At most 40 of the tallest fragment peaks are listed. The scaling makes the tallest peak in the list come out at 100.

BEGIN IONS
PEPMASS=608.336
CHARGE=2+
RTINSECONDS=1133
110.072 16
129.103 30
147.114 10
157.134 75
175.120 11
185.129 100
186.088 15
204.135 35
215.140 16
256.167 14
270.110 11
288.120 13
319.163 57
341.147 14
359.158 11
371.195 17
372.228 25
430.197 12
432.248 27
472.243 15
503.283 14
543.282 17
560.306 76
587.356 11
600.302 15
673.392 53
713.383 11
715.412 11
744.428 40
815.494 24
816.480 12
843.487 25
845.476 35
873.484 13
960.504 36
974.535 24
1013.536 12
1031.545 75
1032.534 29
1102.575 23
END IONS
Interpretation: LAADTAIGAIN[+0.9840]GK - 0.99
Bonds covered: 12 of 12; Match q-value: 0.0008; Protein match: D-ribose-binding protein (DEACI_0955, A0A8S0W7J6); Residues: 294-306; Organism: Acididesulfobacillus acetoxydans; Measured neutral mass: 1214.657 Da; Stretches of unproven order: none
Peak assignments: 129.103 y1-H2O | 147.114 y1 | 157.134 a2 | 185.129 b2 | 204.135 y2 | 256.167 b3 | 270.110 internal ADT-H2O | 288.120 internal ADT | 319.163 y3 | 359.158 internal AADT | 371.195 b4 | 432.248 y4 | 472.243 b5 | 503.283 y5 | 543.282 b6 | 560.306 y6 | 673.392 y7 | 713.383 b8 | 744.428 y8 | 845.476 y9 | 960.504 y10 | 1013.536 y11-H2O | 1031.545 y11 | 1102.575 y12

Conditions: The sample originates from Acididesulfobacillus acetoxydans. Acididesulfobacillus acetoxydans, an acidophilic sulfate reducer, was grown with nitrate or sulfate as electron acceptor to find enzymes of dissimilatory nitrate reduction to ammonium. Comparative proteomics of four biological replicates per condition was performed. Conditions of this sample: strain: DSM 29876; material: cells; medium: anoxic basal medium with glycerol and yeast extract; time: mid-exponential phase; treatment: nitrate as electron acceptor (20 mM nitrate). The peptides come from proteins digested with trypsin. Spectra were acquired by HCD fragmentation; the instrument was Orbitrap Exploris 480.